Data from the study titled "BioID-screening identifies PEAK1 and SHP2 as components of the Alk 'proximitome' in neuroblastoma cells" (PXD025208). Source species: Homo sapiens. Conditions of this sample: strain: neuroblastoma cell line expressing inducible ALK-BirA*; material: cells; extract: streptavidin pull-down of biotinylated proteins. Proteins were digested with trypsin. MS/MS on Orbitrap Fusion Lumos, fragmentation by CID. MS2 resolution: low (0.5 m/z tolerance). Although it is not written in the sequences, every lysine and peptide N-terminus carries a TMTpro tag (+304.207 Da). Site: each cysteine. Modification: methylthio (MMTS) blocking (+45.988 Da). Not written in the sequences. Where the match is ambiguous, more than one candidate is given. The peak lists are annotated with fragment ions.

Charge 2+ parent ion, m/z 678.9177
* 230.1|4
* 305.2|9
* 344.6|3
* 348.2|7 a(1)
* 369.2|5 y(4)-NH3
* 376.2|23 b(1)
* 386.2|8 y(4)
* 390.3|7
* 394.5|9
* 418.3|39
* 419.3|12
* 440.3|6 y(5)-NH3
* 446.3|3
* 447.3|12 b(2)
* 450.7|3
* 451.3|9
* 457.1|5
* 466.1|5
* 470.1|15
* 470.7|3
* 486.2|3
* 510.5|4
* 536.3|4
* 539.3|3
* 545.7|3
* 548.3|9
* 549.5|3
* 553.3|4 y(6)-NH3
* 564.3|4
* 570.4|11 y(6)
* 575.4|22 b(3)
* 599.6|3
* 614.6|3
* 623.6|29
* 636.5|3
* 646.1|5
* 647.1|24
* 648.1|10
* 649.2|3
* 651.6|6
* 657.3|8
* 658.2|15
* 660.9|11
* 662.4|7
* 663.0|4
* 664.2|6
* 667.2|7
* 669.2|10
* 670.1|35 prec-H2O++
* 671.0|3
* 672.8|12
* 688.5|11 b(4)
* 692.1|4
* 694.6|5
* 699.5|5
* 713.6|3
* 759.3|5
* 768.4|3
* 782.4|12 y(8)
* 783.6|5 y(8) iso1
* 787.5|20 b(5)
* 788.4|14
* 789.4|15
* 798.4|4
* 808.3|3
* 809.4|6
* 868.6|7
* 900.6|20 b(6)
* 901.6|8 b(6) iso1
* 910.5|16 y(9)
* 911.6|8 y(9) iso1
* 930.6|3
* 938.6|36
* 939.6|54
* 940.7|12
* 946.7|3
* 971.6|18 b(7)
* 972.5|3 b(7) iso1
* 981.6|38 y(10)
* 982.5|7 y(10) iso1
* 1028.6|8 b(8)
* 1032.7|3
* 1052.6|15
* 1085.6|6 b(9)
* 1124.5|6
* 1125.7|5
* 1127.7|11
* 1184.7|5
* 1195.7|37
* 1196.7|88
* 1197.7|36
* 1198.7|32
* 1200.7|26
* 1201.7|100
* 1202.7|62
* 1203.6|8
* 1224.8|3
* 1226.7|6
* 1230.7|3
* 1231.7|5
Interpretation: AAQLVLAGGPR
Estimated probability: 99%
Modifications: only the fixed ones
Monoisotopic mass: 1355.8210 Da
Mass error: -0.1 ppm
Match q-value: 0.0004
Protein: SH2B adapter protein 2 (SH2B2, O14492)
Protein's organism: Homo sapiens
Neutral mass: 1355.821 Da